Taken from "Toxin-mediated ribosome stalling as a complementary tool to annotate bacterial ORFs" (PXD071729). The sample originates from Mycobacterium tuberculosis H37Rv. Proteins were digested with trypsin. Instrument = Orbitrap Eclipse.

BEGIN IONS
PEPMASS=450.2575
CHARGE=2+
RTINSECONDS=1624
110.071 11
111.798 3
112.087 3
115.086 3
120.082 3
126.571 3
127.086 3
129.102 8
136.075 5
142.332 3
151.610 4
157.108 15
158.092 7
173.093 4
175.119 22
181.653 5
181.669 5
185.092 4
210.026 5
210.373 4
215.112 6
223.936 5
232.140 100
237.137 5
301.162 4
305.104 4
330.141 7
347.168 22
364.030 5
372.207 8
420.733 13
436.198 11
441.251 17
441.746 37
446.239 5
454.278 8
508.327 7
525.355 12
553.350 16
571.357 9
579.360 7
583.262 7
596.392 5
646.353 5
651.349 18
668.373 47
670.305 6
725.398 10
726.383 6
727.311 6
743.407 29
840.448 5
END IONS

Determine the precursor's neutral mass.
Computed: 898.500 Da. Method: (m/z − 1.00728) × 2.

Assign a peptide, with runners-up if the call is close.
RPVSLDGR [0.99]

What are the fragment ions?
232.140 -> y2 | 668.373 -> b6 | 441.746 -> p-NH3++ | 743.407 -> y7 | 347.168 -> y3 | 175.119 -> y1 | 651.349 -> b6-NH3 | 441.251 -> p-H2O++ | 553.350 -> b5 | 157.108 -> y1-H2O | 525.355 -> a5 | 725.398 -> b7 | 372.207 -> y7++ | 158.092 -> y1-NH3 | 330.141 -> y3-NH3 | 726.383 -> y7-NH3 | 215.112 -> y2-NH3 | 646.353 -> y6 | 237.137 -> b2-NH3 | 112.087 -> immonium R-NH3

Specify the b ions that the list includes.
b5, b6 and b7.

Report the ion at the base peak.
The ion y2 gives the peak at m/z 232.140; it corresponds to the last 2 residues (GR), charge 1+.

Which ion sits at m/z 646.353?
m/z: 646.353 | Ion: y6 | Description: the last 6 residues (VSLDGR), charge 1+